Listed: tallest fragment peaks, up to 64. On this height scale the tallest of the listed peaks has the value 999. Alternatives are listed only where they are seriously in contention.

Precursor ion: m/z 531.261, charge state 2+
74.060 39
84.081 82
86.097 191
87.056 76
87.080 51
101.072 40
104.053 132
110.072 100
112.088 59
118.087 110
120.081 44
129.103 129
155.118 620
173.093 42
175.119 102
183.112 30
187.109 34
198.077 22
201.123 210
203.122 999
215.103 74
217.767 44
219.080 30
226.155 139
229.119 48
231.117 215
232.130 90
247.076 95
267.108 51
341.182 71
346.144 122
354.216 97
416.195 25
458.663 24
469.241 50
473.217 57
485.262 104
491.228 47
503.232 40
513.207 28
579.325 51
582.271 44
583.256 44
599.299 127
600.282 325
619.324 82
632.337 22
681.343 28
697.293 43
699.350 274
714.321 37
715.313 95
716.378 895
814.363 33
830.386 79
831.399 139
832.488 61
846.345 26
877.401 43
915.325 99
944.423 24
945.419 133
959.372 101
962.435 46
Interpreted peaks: 118.09 (y1 +V), 232.13 (y2 +N), 491.23 (y4 +QM), 619.32 (y5 +K), 716.38 (y6 +P), 831.40 (y7 +D), 962.44 (y8 +M), 231.12 (b2 +VM), 346.14 (b3 +D), 699.35 (b6 +PKQ), 830.39 (b7 +M), 944.42 (b8 +N), 215.10 (y2-NH3), 945.42 (y8-NH3), 473.22 (y8-NH3²⁺), 681.34 (b6-H2O), 203.12 (a2), 219.08 (int. MD-CO), 226.16 (int. PK), 247.08 (int. MD), 341.18 (int. DPK), 354.22 (int. PKQ), 469.24 (int. DPKQ), 599.30 (int. PKQMN), 84.08 (immonium K-NH3), 87.06 (immonium N), 101.07 (immonium Q), 104.05 (immonium M)
Top candidate: VMDPKQMNV
P(correct): 99%
Mods: none; Molecular formula: C44H76N12O14S2; Theoretical neutral mass: 1060.5045 Da; Intensity explained: 59%; Source protein: Carboxypeptidase Q (CPQ, Q9Y646); Position in protein: 442-450; Precursor neutral mass: 1060.507 Da; Stretches of unproven order: none

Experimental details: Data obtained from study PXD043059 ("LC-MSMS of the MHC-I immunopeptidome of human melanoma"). Species: Homo sapiens. Sample conditions: extract: MHC class I immunoprecipitated peptides. The analysis was done without digesting the sample with a protease. Data acquired on orbitrap.